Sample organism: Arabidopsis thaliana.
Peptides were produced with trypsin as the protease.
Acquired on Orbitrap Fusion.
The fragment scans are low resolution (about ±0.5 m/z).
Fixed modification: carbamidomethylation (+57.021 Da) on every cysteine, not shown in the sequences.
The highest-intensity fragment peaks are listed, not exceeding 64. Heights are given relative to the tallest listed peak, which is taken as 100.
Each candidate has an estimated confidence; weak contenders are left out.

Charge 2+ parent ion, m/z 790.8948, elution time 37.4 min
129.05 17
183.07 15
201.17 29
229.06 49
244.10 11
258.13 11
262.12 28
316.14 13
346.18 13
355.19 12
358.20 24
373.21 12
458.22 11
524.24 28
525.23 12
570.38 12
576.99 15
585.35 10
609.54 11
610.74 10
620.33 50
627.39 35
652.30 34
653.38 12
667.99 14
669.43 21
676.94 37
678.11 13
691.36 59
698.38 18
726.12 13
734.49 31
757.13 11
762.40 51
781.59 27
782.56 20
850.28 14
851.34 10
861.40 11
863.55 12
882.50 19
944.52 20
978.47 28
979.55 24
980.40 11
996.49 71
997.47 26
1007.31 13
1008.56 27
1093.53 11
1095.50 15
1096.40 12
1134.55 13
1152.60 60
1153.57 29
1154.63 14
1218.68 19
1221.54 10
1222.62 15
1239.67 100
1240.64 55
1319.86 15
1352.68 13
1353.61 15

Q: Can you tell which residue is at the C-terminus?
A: That is lysine (K).

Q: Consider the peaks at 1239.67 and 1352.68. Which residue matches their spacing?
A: The gap amounts to 113.01; the matching residue is leucine or isoleucine (L/I) at residue mass 113.08.

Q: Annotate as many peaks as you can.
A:
| m/z | ion |
|---|---|
| 262.12 | y2 |
| 524.24 | y4 |
| 652.30 | y5 |
| 882.50 | y7 |
| 996.49 | y8 |
| 1095.50 | y9 |
| 1152.60 | y10 |
| 576.99 | y10 2+ |
| 1239.67 | y11 |
| 620.33 | y11 2+ |
| 1352.68 | y12 |
| 676.94 | y12 2+ |
| 734.49 | y13 2+ |
| 229.06 | b2 |
| 585.35 | b6 |
| 129.05 | y1-H2O |
| 244.10 | y2-H2O |
| 978.47 | y8-H2O |
| 1134.55 | y10-H2O |
| 1221.54 | y11-H2O |
| 201.17 | a2 |
| 458.22 | a5 |
| 525.23 | y4 iso1 |
| 653.38 | y5 iso1 |
| 997.47 | y8 iso1 |
| 1096.40 | y9 iso1 |
| 1153.57 | y10 iso1 |
| 1240.64 | y11 iso1 |

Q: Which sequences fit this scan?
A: {"IDISGVNTEKFDDK": "very high, 99%"}